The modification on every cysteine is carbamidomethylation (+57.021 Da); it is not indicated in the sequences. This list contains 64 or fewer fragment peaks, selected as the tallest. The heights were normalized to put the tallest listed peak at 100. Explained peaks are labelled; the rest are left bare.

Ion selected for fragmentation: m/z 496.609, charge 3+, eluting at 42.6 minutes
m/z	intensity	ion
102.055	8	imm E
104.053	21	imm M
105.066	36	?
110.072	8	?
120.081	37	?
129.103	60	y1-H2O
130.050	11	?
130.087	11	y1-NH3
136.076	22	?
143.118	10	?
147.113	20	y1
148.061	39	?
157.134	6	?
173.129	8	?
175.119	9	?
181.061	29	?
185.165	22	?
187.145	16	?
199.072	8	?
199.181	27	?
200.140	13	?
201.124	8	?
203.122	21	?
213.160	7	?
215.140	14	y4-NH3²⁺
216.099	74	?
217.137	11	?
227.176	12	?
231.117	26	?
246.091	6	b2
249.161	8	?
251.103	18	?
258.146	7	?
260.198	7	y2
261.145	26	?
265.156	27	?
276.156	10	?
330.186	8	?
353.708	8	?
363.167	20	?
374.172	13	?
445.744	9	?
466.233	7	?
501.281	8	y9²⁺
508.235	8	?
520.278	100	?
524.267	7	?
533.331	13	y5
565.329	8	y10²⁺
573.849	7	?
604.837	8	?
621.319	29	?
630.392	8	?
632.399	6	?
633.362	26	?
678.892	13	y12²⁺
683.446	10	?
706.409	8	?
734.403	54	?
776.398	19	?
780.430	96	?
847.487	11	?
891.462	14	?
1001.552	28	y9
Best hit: MNLKPEEISSVIK
P(correct): 90%
Modifications: none | Explained intensity: 17% | Bond coverage: 7 of 12 | Neutral mass: 1486.805 Da | Order not shown by the fragments: P5-I8, S9-V11

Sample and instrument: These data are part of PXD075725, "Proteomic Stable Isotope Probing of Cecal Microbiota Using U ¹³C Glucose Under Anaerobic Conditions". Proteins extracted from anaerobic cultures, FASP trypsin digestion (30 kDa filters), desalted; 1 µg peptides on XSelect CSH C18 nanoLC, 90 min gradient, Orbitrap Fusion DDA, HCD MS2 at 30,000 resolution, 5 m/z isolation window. Sample details: organism: mouse cecal microbiota; treatment: 100% U-13C glucose labelling; medium: deoxygenated M9 medium with 0.3 g/L sodium thioglycolate; setting: anaerobic incubation. Proteins were cut into peptides with trypsin. Setup: Orbitrap Fusion Lumos, HCD.